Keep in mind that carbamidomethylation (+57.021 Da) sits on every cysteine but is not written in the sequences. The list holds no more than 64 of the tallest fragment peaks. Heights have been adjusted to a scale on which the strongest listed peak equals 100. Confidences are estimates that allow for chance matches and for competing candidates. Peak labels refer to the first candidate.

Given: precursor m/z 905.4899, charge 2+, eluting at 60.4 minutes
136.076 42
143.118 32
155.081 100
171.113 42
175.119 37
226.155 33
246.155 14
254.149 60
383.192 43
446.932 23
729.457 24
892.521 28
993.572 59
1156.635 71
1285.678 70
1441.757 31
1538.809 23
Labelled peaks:
  175.119 y(1) +R
  729.457 y(6)
  892.521 y(7) +Y
  993.572 y(8) +T
  1156.635 y(9) +Y
  1285.678 y(10) +E
  1441.757 y(12) +GV
  1538.809 y(13) +P
  171.113 b(2) +GL
  254.149 b(3)-H2O
  143.118 a(2)
  155.081 internal PG
  383.192 internal PGVE
  136.076 immonium Y
ID: GLTPGVEYTYTIQVLR (99%)
Calculated mass: 1808.9672 Da; Precursor mass error: -1.1 ppm; Explained intensity: 90%; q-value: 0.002; Protein match: Fibronectin (Fn1, P11276); Residues the ladder does not order: G1-L2, G5-V6, T11-L15

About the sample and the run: Sampled organism(s): Mus musculus. Recorded for this sample: strain: CD1; material: plasma; extract: heparin-bound fraction; health: normal pancreas. Proteins were digested with trypsin. Recorded on Q Exactive.